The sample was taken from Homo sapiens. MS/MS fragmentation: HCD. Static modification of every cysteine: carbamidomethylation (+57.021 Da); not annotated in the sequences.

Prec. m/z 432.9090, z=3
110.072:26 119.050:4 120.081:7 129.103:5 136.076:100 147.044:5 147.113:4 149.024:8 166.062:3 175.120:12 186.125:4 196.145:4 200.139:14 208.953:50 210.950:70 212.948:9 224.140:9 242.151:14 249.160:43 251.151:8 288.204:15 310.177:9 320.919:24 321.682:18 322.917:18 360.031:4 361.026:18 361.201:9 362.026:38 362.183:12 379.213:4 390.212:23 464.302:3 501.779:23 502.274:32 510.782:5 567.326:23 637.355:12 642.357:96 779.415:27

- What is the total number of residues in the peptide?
  It contains 10 residues.

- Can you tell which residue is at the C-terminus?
  Arginine, written R.

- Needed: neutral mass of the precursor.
  It comes to 1295.705 Da, via (m/z − 1.00728) × 3.

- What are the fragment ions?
  imm. Y = 136.076 | y5 = 642.357 | a2 = 249.160 | y8-NH3++ = 502.274 | y6 = 779.415 | imm. H = 110.072 | y8-H2O++ = 501.779 | y6++ = 390.212 | y9++ = 567.326 | y5++ = 321.682 | y2 = 288.204 | int LQ = 242.151 | y1 = 175.120 | int IH = 251.151 | y8++ = 510.782

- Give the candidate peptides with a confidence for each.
  YLQIHPQELR
Reliability: 0.99

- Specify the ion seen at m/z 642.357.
  m/z 642.357 = y5; the last 5 residues (PQELR), charge 1+.